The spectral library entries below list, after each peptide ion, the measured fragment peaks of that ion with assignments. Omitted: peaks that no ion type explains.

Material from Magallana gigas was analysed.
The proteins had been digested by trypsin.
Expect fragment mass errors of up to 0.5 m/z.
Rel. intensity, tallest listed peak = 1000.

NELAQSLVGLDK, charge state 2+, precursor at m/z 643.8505
226.11 (rel. int. 97) (b2-H2O); 244.14 (rel. int. 290) (b2 or y2-H2O); 262.19 (rel. int. 165) (y2); 357.23 (rel. int. 557) (b3); 428.28 (rel. int. 272) (b4)
432.29 (rel. int. 591) (y4); 522.38 (rel. int. 130) (y10++); 531.30 (rel. int. 270) (y5); 556.17 (rel. int. 236) (b5); 634.59 (rel. int. 626) (precursor-H2O++)
731.45 (rel. int. 550) (y7); 732.52 (rel. int. 142) (y7 isotope); 756.25 (rel. int. 85) (b7); 838.50 (rel. int. 167) (b8-NH3); 855.45 (rel. int. 301) (b8)
859.46 (rel. int. 705) (y8); 860.47 (rel. int. 201) (y8 isotope); 912.44 (rel. int. 84) (b9); 930.48 (rel. int. 1000) (y9); 931.48 (rel. int. 297) (y9 isotope)
1025.48 (rel. int. 187) (b10); 1026.46 (rel. int. 95) (b10 isotope); 1043.59 (rel. int. 663) (y10); 1044.54 (rel. int. 250) (y10 isotope); 1140.48 (rel. int. 83) (b11)
Match probability: 99%

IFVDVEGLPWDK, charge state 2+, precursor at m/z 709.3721
233.25 (rel. int. 53) (a2); 261.22 (rel. int. 75) (b2); 475.28 (rel. int. 71) (b4); 527.28 (rel. int. 40) (y4-H2O); 545.28 (rel. int. 1000) (y4)
546.28 (rel. int. 203) (y4 isotope); 556.26 (rel. int. 28) (b5-H2O); 574.32 (rel. int. 91) (b5); 575.41 (rel. int. 30) (b5 isotope); 658.23 (rel. int. 85) (y5)
659.40 (rel. int. 32) (y5 isotope); 685.45 (rel. int. 36) (b6-H2O); 715.38 (rel. int. 51) (y6); 716.49 (rel. int. 30) (y6 isotope); 760.44 (rel. int. 167) (b7)
761.43 (rel. int. 30) (b7 isotope); 826.45 (rel. int. 30) (y7-H2O); 844.45 (rel. int. 242) (y7); 845.46 (rel. int. 130) (y7 isotope); 855.46 (rel. int. 59) (b8-H2O)
873.48 (rel. int. 553) (b8); 874.49 (rel. int. 214) (b8 isotope); 943.41 (rel. int. 72) (y8); 944.53 (rel. int. 33) (y8 isotope); 1058.45 (rel. int. 183) (y9)
1059.46 (rel. int. 64) (y9 isotope); 1157.56 (rel. int. 261) (y10); 1158.55 (rel. int. 130) (y10 isotope)
Match probability: 99%